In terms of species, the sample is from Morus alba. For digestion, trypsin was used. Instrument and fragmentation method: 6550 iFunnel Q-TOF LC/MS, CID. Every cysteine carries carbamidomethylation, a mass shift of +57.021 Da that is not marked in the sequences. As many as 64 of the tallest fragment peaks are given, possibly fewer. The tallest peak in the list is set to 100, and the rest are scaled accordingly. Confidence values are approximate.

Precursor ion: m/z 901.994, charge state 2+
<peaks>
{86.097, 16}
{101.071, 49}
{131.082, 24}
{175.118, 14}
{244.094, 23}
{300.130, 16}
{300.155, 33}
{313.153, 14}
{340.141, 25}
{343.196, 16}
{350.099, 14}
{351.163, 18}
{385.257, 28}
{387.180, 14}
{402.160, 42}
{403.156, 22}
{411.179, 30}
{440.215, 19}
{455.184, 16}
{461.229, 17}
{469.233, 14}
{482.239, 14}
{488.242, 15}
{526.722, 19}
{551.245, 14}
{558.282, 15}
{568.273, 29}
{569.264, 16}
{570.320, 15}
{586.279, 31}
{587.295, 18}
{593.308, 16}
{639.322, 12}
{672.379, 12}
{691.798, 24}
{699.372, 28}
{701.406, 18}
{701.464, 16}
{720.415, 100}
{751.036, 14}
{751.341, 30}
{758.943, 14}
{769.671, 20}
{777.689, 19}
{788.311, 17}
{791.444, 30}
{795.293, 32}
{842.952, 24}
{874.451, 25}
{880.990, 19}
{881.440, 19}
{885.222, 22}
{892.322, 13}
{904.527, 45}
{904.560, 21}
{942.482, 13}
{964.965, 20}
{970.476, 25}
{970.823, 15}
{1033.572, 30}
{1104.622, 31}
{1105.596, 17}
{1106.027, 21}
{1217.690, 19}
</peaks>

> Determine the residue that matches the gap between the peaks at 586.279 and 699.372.
Difference 113.093, in line with leucine or isoleucine (L/I) (residue mass 113.084).

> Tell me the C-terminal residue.
R, arginine.

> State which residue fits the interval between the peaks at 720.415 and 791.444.
For a gap of 71.029, the match is alanine (A), with residue mass 71.037.

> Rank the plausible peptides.
SAQDIALAELAPTHPIR 99%

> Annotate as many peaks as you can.
175.118: y1, 385.257: y3, 720.415: y6, 791.444: y7, 904.527: y8, 1033.572: y9, 1104.622: y10, 1217.690: y11, 701.406: y13++, 402.160: b4, 586.279: b6, 699.372: b7, 568.273: b6-H2O, 569.264: b6-NH3, 881.440: b9-H2O, 131.082: a2, 558.282: a6, 300.155: int DIA, 86.097: L/I immonium, 101.071: Q immonium

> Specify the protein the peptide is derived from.
14-3-3 protein 4 (L484_008661, W9RXJ7, Morus notabilis), residues 259 to 275.